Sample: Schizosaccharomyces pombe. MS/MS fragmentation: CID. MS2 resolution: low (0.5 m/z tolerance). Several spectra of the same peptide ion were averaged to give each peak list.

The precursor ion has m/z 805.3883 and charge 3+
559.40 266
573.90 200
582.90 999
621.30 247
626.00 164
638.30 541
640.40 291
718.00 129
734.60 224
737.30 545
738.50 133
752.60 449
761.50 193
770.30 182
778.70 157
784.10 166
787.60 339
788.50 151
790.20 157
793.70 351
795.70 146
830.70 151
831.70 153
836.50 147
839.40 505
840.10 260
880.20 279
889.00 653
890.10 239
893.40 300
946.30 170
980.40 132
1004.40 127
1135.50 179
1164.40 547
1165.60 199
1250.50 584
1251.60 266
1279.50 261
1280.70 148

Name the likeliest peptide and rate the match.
{"HLQEILNSSLDPSSGVVNDM[Oxidation]DK": "99%"}

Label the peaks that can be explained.
638.30 y5, 737.30 y6, 836.50 y7, 893.40 y8, 980.40 y9, 1164.40 y11, 582.90 y11++, 1279.50 y12, 640.40 y12++, 784.10 y15++, 621.30 b5, 1135.50 b10, 1250.50 b11, 626.00 b11++, 718.00 b13++, 761.50 b14++, 790.20 b15++, 839.40 b16++, 889.00 b17++, 946.30 b18++, 573.90 y11-H2O++, 1004.40 b9-H2O, 752.60 b14-H2O++, 1165.60 y11 isotope, 1251.60 b11 isotope, 1280.70 y12 isotope